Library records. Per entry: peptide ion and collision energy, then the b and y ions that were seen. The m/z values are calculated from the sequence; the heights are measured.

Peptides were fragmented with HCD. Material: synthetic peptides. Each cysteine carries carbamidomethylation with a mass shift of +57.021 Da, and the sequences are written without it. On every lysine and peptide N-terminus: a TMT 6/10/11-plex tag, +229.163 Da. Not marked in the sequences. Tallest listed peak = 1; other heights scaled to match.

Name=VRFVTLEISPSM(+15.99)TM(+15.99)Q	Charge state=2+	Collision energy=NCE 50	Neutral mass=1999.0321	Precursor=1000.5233
147.076  0.466 y1
294.112  0.329 y2
329.239  1.000 b1
395.159  0.055 y3
485.340  0.425 b2
537.829  0.685 b7^2
594.371  0.055 b8^2
632.408  0.123 b3
637.887  0.041 b9^2
731.477  0.068 b4
832.524  0.178 b5
945.608  0.151 b6
1074.651  0.411 b7
1187.735  0.027 b8
1274.767  0.014 b9

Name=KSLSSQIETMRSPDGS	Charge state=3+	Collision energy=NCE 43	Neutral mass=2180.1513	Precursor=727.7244
106.050  0.060 y1
163.071  0.030 y2
294.218  0.170 b1^2
337.734  0.410 b2^2
375.151  0.300 y4
394.276  0.280 b3^2
437.792  0.290 b4^2
462.183  0.120 y5
481.308  0.430 b5^2
545.337  1.000 b6^2
587.428  0.210 b1
601.879  0.240 b7^2
618.284  0.060 y6
666.400  0.390 b8^2
674.460  0.070 b2
716.924  0.150 b9^2
749.325  0.090 y7
782.444  0.050 b10^2
787.544  0.050 b3
850.372  0.210 y8
874.576  0.070 b4
961.608  0.050 b5
979.415  0.210 y9
1089.667  0.080 b6
1092.499  0.110 y10
1220.558  0.040 y11
1307.590  0.070 y12
1394.622  0.060 y13

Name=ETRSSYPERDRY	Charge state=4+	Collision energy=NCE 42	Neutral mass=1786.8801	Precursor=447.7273
182.081  0.110 y1
279.140  0.080 y6^3
305.159  0.270 y4^2
308.684  0.370 b3^2
338.182  0.630 y2
352.200  0.150 b4^2
359.213  1.000 b1
395.716  0.990 b5^2
418.206  0.520 y6^2
445.900  0.050 b9^3
453.209  0.370 y3
460.260  0.430 b2
477.232  0.500 y11^3
484.242  0.150 b10^3
499.738  0.170 y7^2
543.254  0.320 y8^2
586.770  0.410 y9^2
590.296  0.210 b8^2
609.310  0.070 y4
668.346  0.080 b9^2
790.426  0.130 b5

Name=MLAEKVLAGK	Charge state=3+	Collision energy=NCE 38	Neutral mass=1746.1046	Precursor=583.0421
361.211  0.250 b1
376.276  1.000 y1
433.297  0.300 y2
474.295  0.160 b2
504.334  0.440 y3
516.320  0.340 b5^2
537.376  0.210 y6^2
545.332  0.130 b3
565.854  0.420 b6^2
601.897  0.110 y7^2
617.418  0.360 y4
622.396  0.310 b7^2
637.416  0.240 y8^2
657.915  0.130 b8^2
674.374  0.090 b4
686.425  0.090 b9^2
693.958  0.260 y9^2
716.487  0.180 y5